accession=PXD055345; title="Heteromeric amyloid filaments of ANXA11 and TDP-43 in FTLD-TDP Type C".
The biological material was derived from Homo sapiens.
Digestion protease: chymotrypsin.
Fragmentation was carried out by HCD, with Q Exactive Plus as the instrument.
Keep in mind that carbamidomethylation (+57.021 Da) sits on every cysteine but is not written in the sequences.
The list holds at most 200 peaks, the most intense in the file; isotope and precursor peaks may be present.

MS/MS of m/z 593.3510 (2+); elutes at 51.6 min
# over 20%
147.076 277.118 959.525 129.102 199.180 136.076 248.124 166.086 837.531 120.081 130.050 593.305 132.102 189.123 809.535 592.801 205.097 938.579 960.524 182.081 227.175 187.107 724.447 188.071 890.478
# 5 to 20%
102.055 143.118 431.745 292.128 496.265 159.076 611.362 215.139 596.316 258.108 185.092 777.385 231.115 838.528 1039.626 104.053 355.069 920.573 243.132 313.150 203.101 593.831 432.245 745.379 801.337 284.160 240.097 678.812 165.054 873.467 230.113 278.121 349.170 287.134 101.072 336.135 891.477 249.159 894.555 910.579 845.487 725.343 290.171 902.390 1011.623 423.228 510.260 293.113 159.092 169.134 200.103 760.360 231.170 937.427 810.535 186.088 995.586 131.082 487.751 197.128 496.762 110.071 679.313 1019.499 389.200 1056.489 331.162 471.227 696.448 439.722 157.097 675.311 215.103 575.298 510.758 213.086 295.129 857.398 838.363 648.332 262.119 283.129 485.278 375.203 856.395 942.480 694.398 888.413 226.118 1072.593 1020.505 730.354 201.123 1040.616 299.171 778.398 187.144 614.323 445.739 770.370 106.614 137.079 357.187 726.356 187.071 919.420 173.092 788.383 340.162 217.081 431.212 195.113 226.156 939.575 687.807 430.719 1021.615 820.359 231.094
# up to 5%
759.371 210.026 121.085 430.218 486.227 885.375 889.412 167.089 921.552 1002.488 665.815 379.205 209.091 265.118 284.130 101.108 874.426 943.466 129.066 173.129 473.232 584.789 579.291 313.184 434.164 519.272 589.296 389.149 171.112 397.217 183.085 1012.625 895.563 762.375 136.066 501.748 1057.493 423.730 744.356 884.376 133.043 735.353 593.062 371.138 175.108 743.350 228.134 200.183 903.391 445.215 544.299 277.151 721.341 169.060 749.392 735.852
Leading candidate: LINNRLITTQ, high
Molecular formula: C51H92N16O16
Calculated mass: 1184.6877 Da
Precursor mass error: -0.2 ppm
Share of listed intensity explained: 28%
Bonds covered: 7 of 9
Source protein: ATP synthase F(0) complex subunit a (MT-ATP6, P00846)
Residues: 37-46
Specificity: one end was not made by the enzyme
Stretches of unproven order: N4-R5
Peaks accounted for: 147.08 -> y(1), 959.53 -> y(8), 199.18 -> a(2), 248.12 -> y(2), 837.53 -> b(7), 130.05 -> y(1)-NH3, 809.54 -> a(7), 938.58 -> b(8), 960.52 -> y(8) 13C, 227.18 -> b(2), 724.45 -> b(6), 611.36 -> b(5), 838.53 -> b(7) 13C, 1039.63 -> b(9), 920.57 -> b(8)-H2O, 230.11 -> y(2)-H2O, 349.17 -> y(3), 101.07 -> imm(Q), 910.58 -> a(8), 845.49 -> y(7), 810.54 -> a(7) 13C, 331.16 -> y(3)-H2O, 696.45 -> a(6), 939.58 -> b(8) 13C, 1021.62 -> b(9)-H2O, 231.09 -> y(2)-NH3, 921.55 -> b(8)-NH3, 129.07 -> y(1)-H2O, 200.18 -> a(2) 13C